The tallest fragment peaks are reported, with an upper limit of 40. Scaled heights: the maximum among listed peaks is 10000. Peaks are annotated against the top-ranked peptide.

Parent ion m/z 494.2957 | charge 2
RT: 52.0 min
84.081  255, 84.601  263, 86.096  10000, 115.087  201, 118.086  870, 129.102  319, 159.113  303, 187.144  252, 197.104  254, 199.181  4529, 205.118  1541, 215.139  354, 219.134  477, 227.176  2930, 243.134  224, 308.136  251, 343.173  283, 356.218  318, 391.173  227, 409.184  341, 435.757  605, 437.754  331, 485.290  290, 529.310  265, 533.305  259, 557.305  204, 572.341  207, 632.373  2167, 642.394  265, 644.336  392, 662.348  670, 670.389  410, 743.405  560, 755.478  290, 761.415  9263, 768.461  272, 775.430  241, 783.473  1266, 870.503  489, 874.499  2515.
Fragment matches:
y1 +V 118.086
y2 +S 205.118
y6 632.373
y7 +E 761.415
y8 +L 874.499
y8++ 437.754
b2 +IL 227.176
b3 +E 356.218
b6 +GRT 670.389
b7 +I 783.473
b8 +S 870.503
b8++ 435.757
y7-H2O 743.405
a2 199.181
a6 642.394
a7 755.478
precursor-H2O++ 485.290
int. TI-CO 187.144
int. TI 215.139
int. LE 243.134
int. EGR 343.173
imm L/I 86.096
Putative peptide: ILEGRTISV
Match confidence: 99%
Also possible: none found
Modified residues: none
Formula: C43H78N12O14
Monoisotopic mass: 986.5760 Da
Mass error: +0.8 ppm
Intensity explained: 88%
Bond coverage: 6 of 8
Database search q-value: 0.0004
Neutral mass: 986.577 Da

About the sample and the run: The sample derives from Homo sapiens. Conditions of this sample: run type: fraction series; strain: SK-N-MC expressing HLA-A*02:01; material: cells; health: Ewing sarcoma; treatment: interferon gamma; dose: 100 IU/mL; time: 24 h; extract: HLA class I peptides (bb7.2 immunoprecipitation); fraction: 7. Digestion protocol: none (no protease). MS instrument: Orbitrap Fusion | fragmentation: HCD.